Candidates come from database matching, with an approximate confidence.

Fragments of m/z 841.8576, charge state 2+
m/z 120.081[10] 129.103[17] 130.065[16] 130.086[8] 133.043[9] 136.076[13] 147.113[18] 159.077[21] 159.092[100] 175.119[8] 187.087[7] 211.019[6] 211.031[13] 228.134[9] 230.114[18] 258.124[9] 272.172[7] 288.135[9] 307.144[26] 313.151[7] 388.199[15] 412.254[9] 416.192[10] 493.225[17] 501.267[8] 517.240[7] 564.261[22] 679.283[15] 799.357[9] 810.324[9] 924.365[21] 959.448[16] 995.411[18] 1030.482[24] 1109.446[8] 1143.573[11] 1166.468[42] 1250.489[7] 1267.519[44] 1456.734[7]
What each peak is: 147.113 = y1 +K | 307.144 = y2 +C(+57.02) | 493.225 = y3 +W | 564.261 = y4 +A | 679.283 = y5 +D | 810.324 = y6 +M | 924.365 = y7 +N | 995.411 = y8 +A | 1109.446 = y9 +N | 1166.468 = y10 +G | 1267.519 = y11 +T | 159.077 = b2 +TG | 230.114 = b3 +A | 416.192 = b4 +W | 517.240 = b5 +T | 129.103 = y1-H2O | 130.086 = y1-NH3 | 1250.489 = y11-NH3 | 388.199 = a4 | 258.124 = int. AW | 288.135 = int. WT | 133.043 = immonium C(cam) | 159.092 = immonium W
Candidate peptides:
#1 TGAWTGNANMDAWC(+57.02)K, probability 0.99
Cleavages seen: 13 of 14 | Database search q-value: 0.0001 | Protein match: Acidic mammalian chitinase-like (LOC116305530, A0A6P8IZG9) | Measured neutral mass: 1681.701 Da | Termini: one end was not made by the enzyme | Order taken from the database: T1-G2

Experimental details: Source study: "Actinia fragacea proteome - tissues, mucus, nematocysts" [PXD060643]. Origin (species): Actinia fragacea. Recorded for this sample: extract: SDT buffer protein extract, trypsin digest. Cleaved with trypsin. The measurements used Q Exactive HF as the mass spectrometer and HCD for fragmentation.